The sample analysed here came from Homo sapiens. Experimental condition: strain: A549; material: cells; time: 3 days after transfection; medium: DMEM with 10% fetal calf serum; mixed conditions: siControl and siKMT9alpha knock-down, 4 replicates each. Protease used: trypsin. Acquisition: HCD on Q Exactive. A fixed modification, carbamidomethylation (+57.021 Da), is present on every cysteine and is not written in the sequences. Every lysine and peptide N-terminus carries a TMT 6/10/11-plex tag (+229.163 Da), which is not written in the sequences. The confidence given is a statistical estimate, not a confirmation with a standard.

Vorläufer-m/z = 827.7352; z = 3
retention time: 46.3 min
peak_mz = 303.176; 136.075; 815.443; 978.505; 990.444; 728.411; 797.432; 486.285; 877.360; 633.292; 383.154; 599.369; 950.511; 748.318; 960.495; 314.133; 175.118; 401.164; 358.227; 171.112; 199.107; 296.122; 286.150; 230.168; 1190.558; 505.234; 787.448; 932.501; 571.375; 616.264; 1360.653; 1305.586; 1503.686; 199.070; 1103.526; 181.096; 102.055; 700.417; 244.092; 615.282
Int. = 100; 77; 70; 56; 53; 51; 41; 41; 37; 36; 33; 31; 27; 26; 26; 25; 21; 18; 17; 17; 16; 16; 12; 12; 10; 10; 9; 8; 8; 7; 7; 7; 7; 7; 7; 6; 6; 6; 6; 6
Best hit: QQIESYPTDSILEDQSDQR
Probability correct: 99%
Chemical formula: C101[13C]4H166N27[15N]O41; Monoisotopic mass: 2480.1870 Da; Bonds covered: 16 of 18; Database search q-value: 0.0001; Measured neutral mass: 2480.184 Da; Stretches of unproven order: P7-T8, S16-D17
Ion assignments: y1 = 175.118 | y2 = 303.176 | y4 = 505.234 | y5 = 633.292 | y6 = 748.318 | y7 = 877.360 | y8 = 990.444 | y9 = 1103.526 | y10 = 1190.558 | y11 = 1305.586 | y13 = 1503.686 | b1 = 358.227 | b2 = 486.285 | b3 = 599.369 | b4 = 728.411 | b5 = 815.443 | b6 = 978.505 | y2-NH3 = 286.150 | y5-H2O = 615.282 | y5-NH3 = 616.264 | b5-H2O = 797.432 | b6-H2O = 960.495 | b10-H2O = 1360.653 | a3 = 571.375 | a4 = 700.417 | a5 = 787.448 | a6 = 950.511 | internal-PT-CO = 171.112 | internal-PT-H2O = 181.096 | internal-PT = 199.107 | internal-DQ = 244.092 | internal-PTD-H2O = 296.122 | internal-PTD = 314.133 | internal-PTDS = 401.164 | immonium E = 102.055 | immonium Y = 136.075 | whole tag = 230.168